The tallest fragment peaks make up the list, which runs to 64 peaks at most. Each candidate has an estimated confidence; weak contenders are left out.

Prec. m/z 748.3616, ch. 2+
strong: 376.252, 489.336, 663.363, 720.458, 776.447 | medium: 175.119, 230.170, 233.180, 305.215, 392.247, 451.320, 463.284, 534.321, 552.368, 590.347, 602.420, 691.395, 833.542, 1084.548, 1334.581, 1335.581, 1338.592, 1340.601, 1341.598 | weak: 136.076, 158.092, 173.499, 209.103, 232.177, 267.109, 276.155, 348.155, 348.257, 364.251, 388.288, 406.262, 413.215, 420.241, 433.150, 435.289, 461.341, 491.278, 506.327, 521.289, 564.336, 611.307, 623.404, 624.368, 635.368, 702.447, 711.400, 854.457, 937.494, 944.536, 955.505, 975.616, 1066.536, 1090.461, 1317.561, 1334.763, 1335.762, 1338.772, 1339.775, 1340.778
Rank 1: (tmtpro)-TFASYATC(cam)DR 90%
PTMs: a TMTpro tag on the N-terminus and carbamidomethylation on C8
Calculated mass: 1494.7098 Da
Error: -0.7 ppm
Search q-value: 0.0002
Source protein: NAD(+) hydrolase SARM1 (Sarm1, D3ZUM2)
Location: 475-484
Ion assignments: imm(Y) (136.076), y1-NH3+ (158.092), y1+ (175.119), tag ion (305.215), b1+ (406.262), y3-NH3+ (433.150), b3+ (624.368), b4+ (711.400), y9+ (1090.461)

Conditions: This sample is of Rattus norvegicus origin. Sample details: material: whole brain. Cleavage enzyme: trypsin. The fragmentation method was HCD, and the measurements were made on Orbitrap Fusion.